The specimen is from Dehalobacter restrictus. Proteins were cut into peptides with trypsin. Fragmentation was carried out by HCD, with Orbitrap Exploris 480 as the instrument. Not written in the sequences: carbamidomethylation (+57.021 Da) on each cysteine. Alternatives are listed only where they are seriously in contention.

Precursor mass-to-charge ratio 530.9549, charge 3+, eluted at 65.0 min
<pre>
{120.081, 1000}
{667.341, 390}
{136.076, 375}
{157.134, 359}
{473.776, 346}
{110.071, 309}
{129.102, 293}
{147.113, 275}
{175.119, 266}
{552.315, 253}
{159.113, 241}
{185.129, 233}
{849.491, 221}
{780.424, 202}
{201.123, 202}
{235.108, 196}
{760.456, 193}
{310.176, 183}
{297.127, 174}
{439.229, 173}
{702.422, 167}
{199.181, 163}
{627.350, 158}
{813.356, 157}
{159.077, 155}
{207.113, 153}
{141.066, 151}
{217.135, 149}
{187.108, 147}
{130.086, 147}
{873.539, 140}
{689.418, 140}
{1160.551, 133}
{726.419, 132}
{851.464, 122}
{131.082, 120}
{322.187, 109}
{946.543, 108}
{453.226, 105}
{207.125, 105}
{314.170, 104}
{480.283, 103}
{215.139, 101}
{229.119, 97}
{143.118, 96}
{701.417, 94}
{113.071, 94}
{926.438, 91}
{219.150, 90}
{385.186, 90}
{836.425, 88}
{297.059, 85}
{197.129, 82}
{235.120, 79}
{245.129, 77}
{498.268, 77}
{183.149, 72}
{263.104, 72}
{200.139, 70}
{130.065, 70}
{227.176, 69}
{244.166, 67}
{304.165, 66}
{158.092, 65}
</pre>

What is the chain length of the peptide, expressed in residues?
It has 14 residues.

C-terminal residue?
R = arginine.

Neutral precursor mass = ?
With 1.00728 as the proton mass, (m/z − 1.00728) × 3 = 1589.843 Da.

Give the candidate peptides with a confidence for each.
ALELGQQALDLYTR (prob. 99%)

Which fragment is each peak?
667.341 = y5, 136.076 = imm. Y, 157.134 = a2, 175.119 = y1, 552.315 = y4, 185.129 = b2, 780.424 = y6, 439.229 = y3, 851.464 = y7, 314.170 = b3, 385.186 = int(GQQA), 158.092 = y1-NH3

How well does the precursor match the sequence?
m/z (calc) = 530.9544; error = +1.0 ppm.

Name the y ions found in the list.
y1, y3, y4, y5, y6 and y7.